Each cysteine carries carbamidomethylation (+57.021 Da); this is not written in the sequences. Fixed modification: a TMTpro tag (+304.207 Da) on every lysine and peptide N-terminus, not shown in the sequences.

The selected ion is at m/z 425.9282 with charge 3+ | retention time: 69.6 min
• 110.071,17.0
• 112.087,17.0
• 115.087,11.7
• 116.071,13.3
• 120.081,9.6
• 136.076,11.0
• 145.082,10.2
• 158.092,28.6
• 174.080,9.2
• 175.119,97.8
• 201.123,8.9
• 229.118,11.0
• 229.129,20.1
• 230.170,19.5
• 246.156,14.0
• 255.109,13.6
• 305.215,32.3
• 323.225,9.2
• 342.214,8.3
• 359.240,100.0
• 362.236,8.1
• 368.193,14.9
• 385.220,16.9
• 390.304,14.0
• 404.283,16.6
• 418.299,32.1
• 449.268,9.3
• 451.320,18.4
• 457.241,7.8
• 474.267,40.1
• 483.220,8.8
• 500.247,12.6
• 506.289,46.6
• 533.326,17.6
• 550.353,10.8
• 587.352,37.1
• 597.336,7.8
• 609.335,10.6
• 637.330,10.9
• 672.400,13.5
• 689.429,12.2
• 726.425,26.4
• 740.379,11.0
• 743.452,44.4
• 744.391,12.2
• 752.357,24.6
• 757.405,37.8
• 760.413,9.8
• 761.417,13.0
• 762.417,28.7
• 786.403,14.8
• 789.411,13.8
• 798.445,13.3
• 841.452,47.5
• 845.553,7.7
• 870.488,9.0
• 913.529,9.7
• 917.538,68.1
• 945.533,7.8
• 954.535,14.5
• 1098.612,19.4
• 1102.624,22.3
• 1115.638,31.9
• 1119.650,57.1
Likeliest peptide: LDRLDLAR
Estimated confidence: 0.99
Mods: only the fixed ones | Calculated monoisotopic mass: 1274.7631 Da | Precursor error: -0.3 ppm | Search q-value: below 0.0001 | Source protein: Coatomer subunit epsilon (Cope, O89079) | Residues: 159-166 | Neutral mass: 1274.763 Da
Ion assignments: 175.119 [y1+]; 246.156 [y2+]; 359.240 [y3+]; 474.267 [y4+]; 587.352 [y5+]; 743.452 [y6+]; 418.299 [b1+]; 533.326 [b2+]; 689.429 [b3+]; 917.538 [b5+]; 158.092 [y1-NH3+]; 229.129 [y2-NH3+]; 342.214 [y3-NH3+]; 457.241 [y4-NH3+]; 726.425 [y6-NH3+]; 841.452 [y7-NH3+]; 672.400 [b3-NH3+]; 390.304 [a1+]; 201.123 [int. LD-CO]; 229.118 [int. LD]; 385.220 [int. DRL]; 500.247 [int. DRLD]; 112.087 [imm. R-NH3]; 305.215 [intact tag]

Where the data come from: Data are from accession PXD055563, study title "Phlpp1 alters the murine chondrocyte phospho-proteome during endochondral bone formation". Taxonomy: Mus musculus. Recorded for this sample: material: chondrocytes; extract: total protein (unenriched); fraction: 06. The peptides come from proteins digested with trypsin. MS/MS acquired on Orbitrap Fusion Lumos.